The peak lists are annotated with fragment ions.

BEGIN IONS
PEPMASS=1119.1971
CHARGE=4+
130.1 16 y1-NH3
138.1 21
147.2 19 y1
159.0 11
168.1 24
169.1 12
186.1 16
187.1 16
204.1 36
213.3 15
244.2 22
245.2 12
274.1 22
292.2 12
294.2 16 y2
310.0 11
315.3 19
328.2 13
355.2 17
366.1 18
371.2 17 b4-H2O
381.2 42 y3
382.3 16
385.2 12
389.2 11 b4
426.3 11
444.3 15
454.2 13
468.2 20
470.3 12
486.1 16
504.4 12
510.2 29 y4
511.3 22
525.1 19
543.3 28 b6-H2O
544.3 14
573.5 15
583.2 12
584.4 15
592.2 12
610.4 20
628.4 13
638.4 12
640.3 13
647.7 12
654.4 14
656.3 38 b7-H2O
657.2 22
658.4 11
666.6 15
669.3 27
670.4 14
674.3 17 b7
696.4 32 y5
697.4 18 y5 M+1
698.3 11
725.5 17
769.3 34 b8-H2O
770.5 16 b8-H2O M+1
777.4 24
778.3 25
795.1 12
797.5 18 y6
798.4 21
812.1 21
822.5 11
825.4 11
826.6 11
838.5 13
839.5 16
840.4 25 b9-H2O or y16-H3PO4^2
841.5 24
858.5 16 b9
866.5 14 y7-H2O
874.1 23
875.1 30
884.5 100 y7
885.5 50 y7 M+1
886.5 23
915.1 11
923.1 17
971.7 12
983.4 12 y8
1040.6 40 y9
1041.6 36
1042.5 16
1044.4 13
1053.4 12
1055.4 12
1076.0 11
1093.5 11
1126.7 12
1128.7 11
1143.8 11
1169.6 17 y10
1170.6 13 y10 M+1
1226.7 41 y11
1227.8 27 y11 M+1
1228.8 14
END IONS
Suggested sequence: ETGTDGILAGSQEHDPGQGSS[+79.9663]S[+79.9663]PEQAGS[+79.9663]PTEGEGVSTWESFK
Estimated confidence: tentative
Competing matches: ETGTDGILAGS[+79.9663]QEHDPGQGSS[+79.9663]SPEQAGS[+79.9663]PTEGEGVSTWESFK [speculative]; ETGTDGILAGSQEHDPGQGS[+79.9663]S[+79.9663]SPEQAGS[+79.9663]PTEGEGVSTWESFK [speculative]
Observed mass: 4472.759 Da

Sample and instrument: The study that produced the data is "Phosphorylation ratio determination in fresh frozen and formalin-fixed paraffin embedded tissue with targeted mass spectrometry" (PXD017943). Sample: Homo sapiens. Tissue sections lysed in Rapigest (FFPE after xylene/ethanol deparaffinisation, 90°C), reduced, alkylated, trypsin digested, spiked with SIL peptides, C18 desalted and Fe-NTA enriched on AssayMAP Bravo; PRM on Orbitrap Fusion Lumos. Tandem mass spectra were obtained on Orbitrap Fusion Lumos. MS2 resolution: low (0.5 m/z tolerance).